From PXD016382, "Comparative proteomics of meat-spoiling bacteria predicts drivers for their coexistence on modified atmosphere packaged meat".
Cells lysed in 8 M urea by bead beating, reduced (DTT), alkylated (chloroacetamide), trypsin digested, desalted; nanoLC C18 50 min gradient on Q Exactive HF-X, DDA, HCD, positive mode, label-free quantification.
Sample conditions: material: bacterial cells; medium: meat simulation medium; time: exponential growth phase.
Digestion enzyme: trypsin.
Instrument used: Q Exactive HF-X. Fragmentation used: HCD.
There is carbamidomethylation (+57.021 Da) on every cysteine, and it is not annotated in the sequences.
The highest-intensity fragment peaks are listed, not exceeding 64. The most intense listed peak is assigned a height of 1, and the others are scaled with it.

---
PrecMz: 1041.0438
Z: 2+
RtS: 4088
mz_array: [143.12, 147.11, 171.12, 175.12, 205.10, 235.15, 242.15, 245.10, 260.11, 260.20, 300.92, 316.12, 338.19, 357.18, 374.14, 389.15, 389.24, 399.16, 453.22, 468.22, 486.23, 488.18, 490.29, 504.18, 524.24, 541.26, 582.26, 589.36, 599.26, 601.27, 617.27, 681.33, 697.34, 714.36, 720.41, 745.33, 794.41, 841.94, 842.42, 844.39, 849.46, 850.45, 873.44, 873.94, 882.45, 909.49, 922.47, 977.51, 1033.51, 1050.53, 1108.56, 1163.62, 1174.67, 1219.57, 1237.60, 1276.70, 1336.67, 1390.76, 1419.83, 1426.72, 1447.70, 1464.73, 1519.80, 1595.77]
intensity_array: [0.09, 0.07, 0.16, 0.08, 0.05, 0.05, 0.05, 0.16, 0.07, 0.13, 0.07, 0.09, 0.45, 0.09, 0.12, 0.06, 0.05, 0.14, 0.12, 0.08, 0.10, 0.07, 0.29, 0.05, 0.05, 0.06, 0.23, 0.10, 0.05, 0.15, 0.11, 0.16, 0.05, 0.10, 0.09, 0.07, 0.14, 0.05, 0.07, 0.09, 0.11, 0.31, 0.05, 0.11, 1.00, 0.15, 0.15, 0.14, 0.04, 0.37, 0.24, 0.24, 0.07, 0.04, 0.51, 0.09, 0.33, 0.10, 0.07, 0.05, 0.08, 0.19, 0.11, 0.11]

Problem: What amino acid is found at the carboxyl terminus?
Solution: Arginine (R).

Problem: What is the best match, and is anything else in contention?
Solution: FGIPM(+15.99)ENLIQQLVEDYR (high, 90%)

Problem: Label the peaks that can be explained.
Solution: 882.45 is y14 2+, 338.19 is y2, 1050.53 is y8, 850.45 is y14-CH4SO 2+, 1163.62 is y9, 582.26 is y4, 681.33 is y5, 922.47 is y7, 601.27 is internal PM(+15.99)ENL, 794.41 is y6, 453.22 is y3, 374.14 is internal PM(+15.99)E, 1519.80 is y12, 873.94 is y14-NH3 2+, 714.36 is internal PM(+15.99)ENLI, 1390.76 is y11, 357.18 is internal ENL, 1276.70 is y10, 175.12 is y1, 873.44 is y14-H2O 2+, 205.10 is b2, 1033.51 is y8-NH3

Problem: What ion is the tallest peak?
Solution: The identity of the m/z 882.45 peak is y14 2+: the last 14 residues (PMENLIQQLVEDYR), charge 2+.

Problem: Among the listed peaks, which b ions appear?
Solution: b2.